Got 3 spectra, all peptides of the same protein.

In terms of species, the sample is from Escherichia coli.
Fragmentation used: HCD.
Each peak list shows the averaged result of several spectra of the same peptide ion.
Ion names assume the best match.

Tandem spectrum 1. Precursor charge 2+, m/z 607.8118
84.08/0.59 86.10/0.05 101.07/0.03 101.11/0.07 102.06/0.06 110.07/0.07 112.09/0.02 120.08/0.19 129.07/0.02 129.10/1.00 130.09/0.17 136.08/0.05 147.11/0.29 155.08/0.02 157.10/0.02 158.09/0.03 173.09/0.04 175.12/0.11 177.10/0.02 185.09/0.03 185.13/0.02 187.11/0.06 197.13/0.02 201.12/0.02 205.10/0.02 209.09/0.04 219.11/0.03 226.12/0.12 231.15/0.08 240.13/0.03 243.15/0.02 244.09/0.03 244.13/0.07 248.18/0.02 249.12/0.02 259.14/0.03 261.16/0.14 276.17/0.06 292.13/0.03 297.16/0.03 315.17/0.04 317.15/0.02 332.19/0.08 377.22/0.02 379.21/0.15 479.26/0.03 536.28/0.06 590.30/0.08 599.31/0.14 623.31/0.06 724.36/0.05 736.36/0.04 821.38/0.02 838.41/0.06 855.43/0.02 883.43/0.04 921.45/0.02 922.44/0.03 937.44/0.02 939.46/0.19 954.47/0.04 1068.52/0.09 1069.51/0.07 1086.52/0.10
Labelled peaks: 147.11 (y1) | 261.16 (y2) | 332.19 (y3) | 479.26 (y4) | 536.28 (y5) | 623.31 (y6) | 724.36 (y7) | 838.41 (y8) | 939.46 (y9) | 1086.52 (y10) | 276.17 (b2) | 377.22 (b3) | 736.36 (b7) | 883.43 (b8) | 954.47 (b9) | 129.10 (y1-H2O) | 130.09 (y1-NH3) | 243.15 (y2-H2O) | 244.13 (y2-NH3) | 315.17 (y3-NH3) | 821.38 (y8-NH3) | 921.45 (y9-H2O) | 259.14 (b2-NH3) | 937.44 (b9-NH3) | 101.11 (a1) | 248.18 (a2) | 855.43 (a8) | 177.10 (int(GF-CO)) | 205.10 (int(GF)) | 219.11 (int(FA)) | 249.12 (int(FT)) | 292.13 (int(SGF)) | 317.15 (int(TNT)) | 84.08 (Imm-K-NH3) | 120.08 (Imm-F)
Potential peptides:
- KFTNTSGFANK - 0.99

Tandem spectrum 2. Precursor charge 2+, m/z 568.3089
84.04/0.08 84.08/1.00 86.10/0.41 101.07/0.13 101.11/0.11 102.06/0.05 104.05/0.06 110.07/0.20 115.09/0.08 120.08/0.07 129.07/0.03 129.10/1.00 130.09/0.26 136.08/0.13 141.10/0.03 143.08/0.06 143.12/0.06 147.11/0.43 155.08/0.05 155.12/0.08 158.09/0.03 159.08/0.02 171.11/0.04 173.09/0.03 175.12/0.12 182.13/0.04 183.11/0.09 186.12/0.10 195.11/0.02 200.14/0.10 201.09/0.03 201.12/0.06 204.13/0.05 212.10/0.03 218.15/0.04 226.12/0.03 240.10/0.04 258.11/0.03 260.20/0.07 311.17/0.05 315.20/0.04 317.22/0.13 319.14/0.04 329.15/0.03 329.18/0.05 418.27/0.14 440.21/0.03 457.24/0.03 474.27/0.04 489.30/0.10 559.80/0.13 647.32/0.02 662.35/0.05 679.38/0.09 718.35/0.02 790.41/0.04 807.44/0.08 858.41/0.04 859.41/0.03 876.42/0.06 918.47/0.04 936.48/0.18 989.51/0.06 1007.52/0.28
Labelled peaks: 147.11 (y1) | 260.20 (y2) | 317.22 (y3) | 418.27 (y4) | 489.30 (y5) | 679.38 (y6) | 807.44 (y7) | 936.48 (y8) | 1007.52 (y9) | 200.14 (b2) | 329.18 (b3) | 457.24 (b4) | 647.32 (b5) | 718.35 (b6) | 876.42 (b8) | 989.51 (b9) | 129.10 (y1-H2O) | 130.09 (y1-NH3) | 662.35 (y6-NH3) | 790.41 (y7-NH3) | 918.47 (y8-H2O) | 182.13 (b2-H2O) | 183.11 (b2-NH3) | 311.17 (b3-H2O) | 440.21 (b4-NH3) | 858.41 (b8-H2O) | 101.11 (a1) | 559.80 (precursor-NH3^2) | 143.12 (int(GL-CO)) | 155.08 (int(AT-H2O)) | 159.08 (int(TG)) | 171.11 (int(GL)) | 173.09 (int(AT)) | 201.09 (int(AE)) | 240.10 (int(EQ-H2O)) | 258.11 (int(EQ)) | 319.14 (int(QW[+3.9949])) | 329.15 (int(AEQ)) | 84.04 (Imm-E-H2O) | 84.08 (Imm-K-NH3) | 86.10 (Imm-L/I) | 101.07 (Imm-Q) | 102.06 (Imm-E) | 859.41 (b8-H2O iso1)
Potential peptides:
- KAEQW[+3.9949]ATGLK - 0.99

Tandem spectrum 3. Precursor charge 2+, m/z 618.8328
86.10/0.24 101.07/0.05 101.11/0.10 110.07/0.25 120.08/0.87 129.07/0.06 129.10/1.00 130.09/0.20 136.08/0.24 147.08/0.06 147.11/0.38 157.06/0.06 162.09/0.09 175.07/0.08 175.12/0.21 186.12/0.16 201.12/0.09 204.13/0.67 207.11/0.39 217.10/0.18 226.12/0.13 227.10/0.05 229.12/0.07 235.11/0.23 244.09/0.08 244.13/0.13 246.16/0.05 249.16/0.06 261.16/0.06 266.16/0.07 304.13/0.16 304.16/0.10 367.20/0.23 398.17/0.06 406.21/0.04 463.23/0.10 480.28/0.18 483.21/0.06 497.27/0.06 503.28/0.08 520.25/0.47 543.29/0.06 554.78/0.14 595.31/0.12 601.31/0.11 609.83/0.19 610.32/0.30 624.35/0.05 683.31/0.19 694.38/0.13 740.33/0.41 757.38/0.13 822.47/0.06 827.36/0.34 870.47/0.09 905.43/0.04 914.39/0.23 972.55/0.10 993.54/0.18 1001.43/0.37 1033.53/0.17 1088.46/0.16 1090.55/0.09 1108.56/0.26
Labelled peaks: 147.11 (y1) | 204.13 (y2) | 367.20 (y3) | 480.28 (y4) | 595.31 (y5) | 694.38 (y6) | 822.47 (y7) | 993.54 (y9) | 497.27 (y9^2) | 1108.56 (y10) | 554.78 (y10^2) | 244.13 (b2) | 543.29 (b5) | 757.38 (b7) | 870.47 (b8) | 1033.53 (b9) | 1090.55 (b10) | 129.10 (y1-H2O) | 130.09 (y1-NH3) | 186.12 (y2-H2O) | 226.12 (b2-H2O) | 227.10 (b2-NH3) | 398.17 (b4-NH3) | 624.35 (b6-H2O) | 101.11 (a1) | 609.83 (precursor-H2O^2) | 610.32 (precursor-NH3^2) | 201.12 (int(DL-CO)) | 229.12 (int(DL)) | 86.10 (Imm-L/I) | 136.08 (Imm-Y)
Potential peptides:
- KDGNKVDLYGK - 0.99

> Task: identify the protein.
Outer membrane porin F (ompF, P02931).

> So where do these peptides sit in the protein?
KDGNKVDLYGK (28-38), KAEQWATGLK (232-241), KFTNTSGFANK (265-275).

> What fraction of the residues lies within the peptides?
Covered: 32 of 362 residues = 9%.